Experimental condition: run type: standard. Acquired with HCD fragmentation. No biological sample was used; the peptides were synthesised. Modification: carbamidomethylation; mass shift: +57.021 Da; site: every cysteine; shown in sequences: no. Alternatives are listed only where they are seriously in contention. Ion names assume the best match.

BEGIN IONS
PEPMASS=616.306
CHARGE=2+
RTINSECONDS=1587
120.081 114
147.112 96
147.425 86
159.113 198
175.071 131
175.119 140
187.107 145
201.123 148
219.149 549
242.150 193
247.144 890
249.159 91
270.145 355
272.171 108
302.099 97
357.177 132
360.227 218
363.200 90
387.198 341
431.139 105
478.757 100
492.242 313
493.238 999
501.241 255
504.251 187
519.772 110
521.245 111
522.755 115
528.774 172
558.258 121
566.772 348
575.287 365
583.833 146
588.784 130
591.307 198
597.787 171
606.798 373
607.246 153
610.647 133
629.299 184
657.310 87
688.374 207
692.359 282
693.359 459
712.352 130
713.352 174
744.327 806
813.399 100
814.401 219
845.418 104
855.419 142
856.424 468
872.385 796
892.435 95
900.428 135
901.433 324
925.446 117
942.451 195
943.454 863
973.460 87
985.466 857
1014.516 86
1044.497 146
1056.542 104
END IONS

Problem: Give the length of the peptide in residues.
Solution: The peptide has 10 residues.

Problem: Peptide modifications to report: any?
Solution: Nope.

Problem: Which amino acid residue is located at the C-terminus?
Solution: R, that is, arginine.

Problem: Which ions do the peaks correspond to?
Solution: 120.08: F immonium, 175.12: y1, 219.15: a2, 242.15: internal LQ, 247.14: b2, 357.18: internal LQD, 360.23: b3, 387.20: y3, 493.24: y8^2, 501.24: y4, 558.26: y9-NH3^2, 566.77: y9^2, 629.30: y5, 744.33: y6, 845.42: b7, 872.39: y7, 925.45: b8-NH3, 985.47: y8

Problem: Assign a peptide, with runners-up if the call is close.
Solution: {"VFLQDQNPDR": 0.99}

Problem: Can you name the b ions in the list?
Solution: b2, b3 and b7.

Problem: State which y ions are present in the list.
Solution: y1, y3, y4, y5, y6, y7, y8 and y9.

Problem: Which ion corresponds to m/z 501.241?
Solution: The m/z 501.241 peak is y4, meaning the last 4 residues (NPDR), charge 1+.

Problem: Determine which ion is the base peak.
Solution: Ion: y8^2. m/z: 493.238. Corresponds to the last 8 residues (LQDQNPDR), charge 2+.